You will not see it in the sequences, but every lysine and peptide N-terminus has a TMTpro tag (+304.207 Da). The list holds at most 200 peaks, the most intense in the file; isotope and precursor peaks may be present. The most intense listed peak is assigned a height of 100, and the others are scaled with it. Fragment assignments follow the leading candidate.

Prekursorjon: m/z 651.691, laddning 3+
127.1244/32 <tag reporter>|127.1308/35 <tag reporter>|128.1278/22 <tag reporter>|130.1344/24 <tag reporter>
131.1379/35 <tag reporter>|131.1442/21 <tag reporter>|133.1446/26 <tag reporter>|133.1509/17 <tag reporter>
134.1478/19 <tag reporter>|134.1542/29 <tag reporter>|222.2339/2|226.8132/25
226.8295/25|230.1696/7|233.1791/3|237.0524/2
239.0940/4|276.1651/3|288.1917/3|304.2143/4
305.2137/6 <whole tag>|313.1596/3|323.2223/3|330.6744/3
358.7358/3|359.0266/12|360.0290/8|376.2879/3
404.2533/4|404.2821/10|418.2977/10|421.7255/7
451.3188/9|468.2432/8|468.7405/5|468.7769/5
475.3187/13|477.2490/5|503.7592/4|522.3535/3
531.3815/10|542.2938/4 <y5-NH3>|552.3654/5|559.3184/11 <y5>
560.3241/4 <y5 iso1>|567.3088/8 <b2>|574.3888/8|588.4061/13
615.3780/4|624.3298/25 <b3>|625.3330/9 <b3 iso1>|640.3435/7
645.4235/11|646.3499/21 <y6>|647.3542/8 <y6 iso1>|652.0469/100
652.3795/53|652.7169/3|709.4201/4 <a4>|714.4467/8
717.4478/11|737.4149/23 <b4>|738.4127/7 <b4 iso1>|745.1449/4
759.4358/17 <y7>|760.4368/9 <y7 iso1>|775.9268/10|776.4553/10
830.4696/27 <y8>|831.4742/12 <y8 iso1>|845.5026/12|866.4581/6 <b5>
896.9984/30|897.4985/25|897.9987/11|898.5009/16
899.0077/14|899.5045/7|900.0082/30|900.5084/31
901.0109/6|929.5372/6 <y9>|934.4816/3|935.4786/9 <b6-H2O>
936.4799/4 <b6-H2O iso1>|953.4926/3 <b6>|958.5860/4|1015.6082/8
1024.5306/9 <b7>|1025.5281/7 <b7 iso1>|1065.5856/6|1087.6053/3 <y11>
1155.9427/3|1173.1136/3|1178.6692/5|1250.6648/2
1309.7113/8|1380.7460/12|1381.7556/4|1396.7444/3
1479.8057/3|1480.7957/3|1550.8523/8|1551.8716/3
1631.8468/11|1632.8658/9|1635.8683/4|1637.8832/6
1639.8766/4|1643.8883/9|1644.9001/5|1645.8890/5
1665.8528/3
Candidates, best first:
  FN[Deamidated]GLESAVAISPTSVR	near certain
Modifications: deamidation on N2; Molecular formula: C80[13C]7H142N20[15N]2O28; Matched intensity: 39%; Protein: Fibronectin type-III domain-containing protein (Bd3028, Q6MIW7); Location: 33-48

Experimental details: Proteolysis: trypsin. The experiment used Orbitrap Fusion Lumos as its mass spectrometer.